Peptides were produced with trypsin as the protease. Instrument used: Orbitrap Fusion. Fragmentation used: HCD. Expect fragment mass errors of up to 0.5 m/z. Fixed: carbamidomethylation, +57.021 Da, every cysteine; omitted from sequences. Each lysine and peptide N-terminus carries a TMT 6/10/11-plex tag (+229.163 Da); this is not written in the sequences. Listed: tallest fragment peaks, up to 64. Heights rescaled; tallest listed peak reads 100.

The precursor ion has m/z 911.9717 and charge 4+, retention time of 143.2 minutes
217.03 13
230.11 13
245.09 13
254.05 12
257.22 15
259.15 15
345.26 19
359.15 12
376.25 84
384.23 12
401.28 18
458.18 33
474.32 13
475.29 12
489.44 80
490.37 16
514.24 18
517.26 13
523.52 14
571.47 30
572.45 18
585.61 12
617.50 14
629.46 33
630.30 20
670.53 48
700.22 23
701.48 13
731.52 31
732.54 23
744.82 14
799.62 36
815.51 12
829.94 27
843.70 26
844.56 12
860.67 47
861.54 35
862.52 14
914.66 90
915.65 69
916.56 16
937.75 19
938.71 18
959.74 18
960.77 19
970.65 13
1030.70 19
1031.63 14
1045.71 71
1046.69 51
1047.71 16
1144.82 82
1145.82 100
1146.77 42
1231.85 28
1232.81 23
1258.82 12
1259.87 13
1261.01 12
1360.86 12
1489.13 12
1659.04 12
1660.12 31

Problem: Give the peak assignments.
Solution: 376.25 -> y1 +K; 489.44 -> y2 +L; 617.50 -> y3 +Q; 731.52 -> y4 +N; 860.67 -> y5 +E; 959.74 -> y6 +V; 1030.70 -> y7 +A; 1145.82 -> y8 +D; 1258.82 -> y9 +L; 1659.04 -> y13; 571.47 -> b3 +EVL; 670.53 -> b4 +V; 799.62 -> b5 +E; 914.66 -> b6 +D; 1045.71 -> b7 +M; 523.52 -> b7^2; 1144.82 -> b8 +V; 1231.85 -> b9 +S; 937.75 -> b15^2; 843.70 -> y5-NH3; 490.37 -> y2 isotope; 844.56 -> y5-NH3 isotope; 1031.63 -> y7 isotope; 1046.69 -> b7 isotope; 1146.77 -> y8 isotope; 1232.81 -> b9 isotope

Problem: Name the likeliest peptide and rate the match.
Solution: EVLVEDMVSQEEAQGLPSSELDAVENQLK (99%)

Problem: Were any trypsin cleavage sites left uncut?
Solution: Missed cleavages: none.

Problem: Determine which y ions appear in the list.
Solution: y1, y2, y3, y4, y5, y6, y7, y8, y9 and y13.